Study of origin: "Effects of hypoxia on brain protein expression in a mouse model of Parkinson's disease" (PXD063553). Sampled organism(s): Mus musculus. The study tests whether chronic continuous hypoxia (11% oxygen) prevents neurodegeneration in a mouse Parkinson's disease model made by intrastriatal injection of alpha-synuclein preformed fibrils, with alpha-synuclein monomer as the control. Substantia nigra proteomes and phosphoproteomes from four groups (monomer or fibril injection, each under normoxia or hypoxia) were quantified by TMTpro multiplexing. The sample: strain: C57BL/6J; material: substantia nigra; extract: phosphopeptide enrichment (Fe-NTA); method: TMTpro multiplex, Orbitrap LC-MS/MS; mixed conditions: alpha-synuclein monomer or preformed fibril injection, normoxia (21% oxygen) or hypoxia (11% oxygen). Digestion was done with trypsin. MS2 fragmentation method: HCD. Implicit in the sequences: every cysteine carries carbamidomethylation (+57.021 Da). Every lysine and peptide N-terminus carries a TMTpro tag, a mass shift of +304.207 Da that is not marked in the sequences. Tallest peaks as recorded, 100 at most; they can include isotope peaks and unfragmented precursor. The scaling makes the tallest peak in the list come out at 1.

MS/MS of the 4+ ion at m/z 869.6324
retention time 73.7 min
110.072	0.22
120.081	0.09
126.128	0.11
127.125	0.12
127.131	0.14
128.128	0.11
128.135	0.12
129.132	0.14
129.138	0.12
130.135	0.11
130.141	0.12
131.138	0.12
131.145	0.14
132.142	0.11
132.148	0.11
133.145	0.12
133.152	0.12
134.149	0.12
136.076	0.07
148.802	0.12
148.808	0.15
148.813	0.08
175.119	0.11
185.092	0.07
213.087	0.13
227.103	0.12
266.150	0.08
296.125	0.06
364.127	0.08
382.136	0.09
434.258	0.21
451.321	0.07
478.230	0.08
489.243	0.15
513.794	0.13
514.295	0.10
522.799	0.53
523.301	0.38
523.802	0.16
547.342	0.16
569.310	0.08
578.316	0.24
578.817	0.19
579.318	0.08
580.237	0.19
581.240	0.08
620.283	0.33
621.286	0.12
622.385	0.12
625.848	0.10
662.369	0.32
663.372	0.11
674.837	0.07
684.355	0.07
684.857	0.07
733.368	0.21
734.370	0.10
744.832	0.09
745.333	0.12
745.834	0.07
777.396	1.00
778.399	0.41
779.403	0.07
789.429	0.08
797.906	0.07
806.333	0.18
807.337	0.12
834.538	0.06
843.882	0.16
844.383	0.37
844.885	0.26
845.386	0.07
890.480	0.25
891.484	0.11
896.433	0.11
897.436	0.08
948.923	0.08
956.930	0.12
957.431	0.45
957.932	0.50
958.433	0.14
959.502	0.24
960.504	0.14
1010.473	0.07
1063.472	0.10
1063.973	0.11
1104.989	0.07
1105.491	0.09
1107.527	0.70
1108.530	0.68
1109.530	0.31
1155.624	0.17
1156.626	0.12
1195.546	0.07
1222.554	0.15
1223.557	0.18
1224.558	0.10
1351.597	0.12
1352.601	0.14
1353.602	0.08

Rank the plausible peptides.
ELDDIS(ph)LT(ph)PDPEPTHEDPNYLMANER (0.99)

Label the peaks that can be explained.
m/z 777.40: b4
m/z 1107.53: y9
m/z 1108.53: y9 iso1
m/z 778.40: b4 iso1
m/z 620.28: y5
m/z 662.37: b3
m/z 1109.53: y9 iso2
m/z 890.48: b5
m/z 959.50: b6-H3PO4
m/z 110.07: imm. H
m/z 733.37: y6
m/z 434.26: b1
m/z 580.24: internal PTHED
m/z 1223.56: y10 iso1
m/z 843.88: y14++
m/z 547.34: b2
m/z 1222.55: y10
m/z 489.24: y4
m/z 129.13: tag reporter
m/z 127.13: tag reporter
m/z 960.50: b6-H3PO4 iso1
m/z 131.15: tag reporter
m/z 213.09: internal PD
m/z 745.33: y12++ iso1
m/z 131.14: tag reporter
m/z 128.14: tag reporter
m/z 227.10: internal PE
m/z 133.15: tag reporter
m/z 134.15: tag reporter
m/z 130.14: tag reporter
m/z 956.93: y16++
m/z 133.15: tag reporter
m/z 621.29: y5 iso1
m/z 127.13: tag reporter
m/z 129.14: tag reporter
m/z 130.14: tag reporter
m/z 896.43: y7
m/z 132.14: tag reporter
m/z 132.15: tag reporter
m/z 126.13: tag reporter
m/z 128.13: tag reporter
m/z 663.37: b3 iso1
m/z 891.48: b5 iso1
m/z 175.12: y1
m/z 734.37: y6 iso1
m/z 1224.56: y10 iso2
m/z 744.83: y12++
m/z 382.14: internal HED
m/z 897.44: y7 iso1
m/z 364.13: internal HED-H2O
m/z 581.24: internal PTHED iso1
m/z 779.40: b4 iso2
m/z 136.08: imm. Y
m/z 185.09: internal PD-CO
m/z 745.83: y12++ iso2
m/z 1010.47: y8

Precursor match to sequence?
The m/z should be 869.6298 in theory, so the error is +3.0 ppm.